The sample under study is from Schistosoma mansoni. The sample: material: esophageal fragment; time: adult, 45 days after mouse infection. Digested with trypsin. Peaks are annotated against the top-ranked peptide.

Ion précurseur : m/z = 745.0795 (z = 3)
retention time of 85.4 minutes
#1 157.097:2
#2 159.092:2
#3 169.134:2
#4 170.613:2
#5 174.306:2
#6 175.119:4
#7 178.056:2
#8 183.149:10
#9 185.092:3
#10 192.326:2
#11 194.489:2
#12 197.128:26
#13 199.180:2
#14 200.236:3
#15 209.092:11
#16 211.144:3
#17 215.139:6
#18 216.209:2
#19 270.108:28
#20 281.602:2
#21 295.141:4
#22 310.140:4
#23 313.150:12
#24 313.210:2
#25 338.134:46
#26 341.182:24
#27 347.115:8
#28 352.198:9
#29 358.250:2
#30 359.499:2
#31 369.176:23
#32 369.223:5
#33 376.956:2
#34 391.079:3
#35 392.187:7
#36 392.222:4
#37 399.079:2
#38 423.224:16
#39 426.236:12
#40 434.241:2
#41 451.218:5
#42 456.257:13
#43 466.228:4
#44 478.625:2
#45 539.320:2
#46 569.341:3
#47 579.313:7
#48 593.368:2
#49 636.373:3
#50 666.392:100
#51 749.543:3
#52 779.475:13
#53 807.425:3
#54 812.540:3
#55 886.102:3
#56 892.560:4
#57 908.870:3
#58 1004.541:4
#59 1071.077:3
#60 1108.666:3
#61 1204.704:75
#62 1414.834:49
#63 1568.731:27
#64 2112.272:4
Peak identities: y1 +R 175.12, y3 +PP 369.22, y4 +S 456.26, y5 +I 569.34, y6 +P 666.39, y7 +L 779.48, y8 +L 892.56, y11 +PSQ 1204.70, y13 +PI 1414.83, b2 +(pyro)-QP 209.09, b3 +E 338.13, b4 +I 451.22, y3-NH3 352.20, a3 310.14, a4 423.22, internal-PS-CO 157.10, internal-VP-CO 169.13, internal-IP-CO 183.15, internal-PS 185.09, internal-VP 197.13, internal-IP 211.14, internal-PGD 270.11, internal-PSQ-H2O 295.14, internal-PSQ 313.15, internal-PGDV 369.18, internal-IPSQ 426.24, internal-PGDVP 466.23, internal-PSQLL 539.32, internal-PGDVPI 579.31, internal-PIPSQL 636.37
Putative peptide: (pyro)-QPEIPGDVPIPSQLLPISPPR
Reliability: 99%
Calculated mass: 2232.2154 Da
Precursor mass error: +0.6 ppm
Share of listed intensity explained: 78%
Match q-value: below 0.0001
Precursor neutral mass: 2232.217 Da
Order taken from the database: Q1-P2, P5-V8, P9-I10, P11-Q13